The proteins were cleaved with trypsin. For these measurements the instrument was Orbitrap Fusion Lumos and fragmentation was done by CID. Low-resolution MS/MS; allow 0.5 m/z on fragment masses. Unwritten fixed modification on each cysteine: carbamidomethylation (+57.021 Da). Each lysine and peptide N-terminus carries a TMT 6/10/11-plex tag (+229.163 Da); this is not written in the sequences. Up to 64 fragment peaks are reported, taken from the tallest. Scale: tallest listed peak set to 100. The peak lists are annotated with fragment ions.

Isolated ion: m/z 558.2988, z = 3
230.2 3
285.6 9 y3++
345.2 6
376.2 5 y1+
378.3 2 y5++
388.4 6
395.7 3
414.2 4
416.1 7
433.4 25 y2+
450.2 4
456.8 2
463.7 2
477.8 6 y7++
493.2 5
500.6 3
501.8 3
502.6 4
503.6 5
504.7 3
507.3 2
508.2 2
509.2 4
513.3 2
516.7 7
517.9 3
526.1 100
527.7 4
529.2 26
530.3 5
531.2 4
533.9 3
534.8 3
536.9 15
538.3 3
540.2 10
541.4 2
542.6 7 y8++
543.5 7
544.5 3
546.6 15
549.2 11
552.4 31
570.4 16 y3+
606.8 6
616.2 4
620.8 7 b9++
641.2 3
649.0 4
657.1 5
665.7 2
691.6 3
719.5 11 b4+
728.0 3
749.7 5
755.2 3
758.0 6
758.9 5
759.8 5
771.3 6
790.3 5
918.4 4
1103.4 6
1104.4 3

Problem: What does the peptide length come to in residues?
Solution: The peptide is 11 residues long.

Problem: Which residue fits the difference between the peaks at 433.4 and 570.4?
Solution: The observed gap, 137.0, agrees with the residue mass of histidine (H), 137.1.

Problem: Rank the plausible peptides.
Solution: LSCEAQNAHGK
Certainty: 99%
Next best: none in contention

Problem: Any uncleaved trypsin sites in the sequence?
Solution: No site was missed.